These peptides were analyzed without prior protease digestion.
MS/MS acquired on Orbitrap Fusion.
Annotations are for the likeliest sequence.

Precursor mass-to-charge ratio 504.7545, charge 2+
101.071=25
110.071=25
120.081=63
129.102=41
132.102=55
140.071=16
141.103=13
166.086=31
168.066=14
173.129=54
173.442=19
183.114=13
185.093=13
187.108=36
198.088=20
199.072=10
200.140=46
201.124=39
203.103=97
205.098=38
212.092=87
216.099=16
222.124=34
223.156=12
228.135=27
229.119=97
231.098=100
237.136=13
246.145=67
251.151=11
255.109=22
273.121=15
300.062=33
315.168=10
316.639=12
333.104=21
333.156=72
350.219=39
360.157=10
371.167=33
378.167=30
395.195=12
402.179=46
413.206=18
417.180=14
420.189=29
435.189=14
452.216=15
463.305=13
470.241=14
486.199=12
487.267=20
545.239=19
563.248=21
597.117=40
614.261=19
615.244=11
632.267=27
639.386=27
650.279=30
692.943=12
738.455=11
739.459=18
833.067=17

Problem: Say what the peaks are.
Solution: 132.10 (y1+ +I) | 246.15 (y2+ +N) | 231.10 (b2+ +TE) | 378.17 (b3+ +F) | 435.19 (b4+ +G) | 563.25 (b5+ +Q) | 650.28 (b6+ +S) | 228.14 (y2-H2O+) | 229.12 (y2-NH3+) | 360.16 (b3-H2O+) | 417.18 (b4-H2O+) | 545.24 (b5-H2O+) | 632.27 (b6-H2O+) | 203.10 (a2+) | 255.11 (int GQS-H2O) | 273.12 (int GQS) | 315.17 (int SIN) | 333.16 (int FGQ) | 420.19 (int FGQS) | 101.07 (Q immonium) | 120.08 (F immonium)

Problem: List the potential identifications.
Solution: TEFGQSINI, almost certain

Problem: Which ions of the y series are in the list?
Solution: y1 and y2.

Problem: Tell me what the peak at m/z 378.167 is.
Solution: The peak at m/z 378.167 is b3+: the first 3 residues (TEF), charge 1+.

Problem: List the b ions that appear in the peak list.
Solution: b2, b3, b4, b5 and b6.

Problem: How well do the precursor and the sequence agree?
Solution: Error in ppm: +2.1 (calculated m/z 504.7535).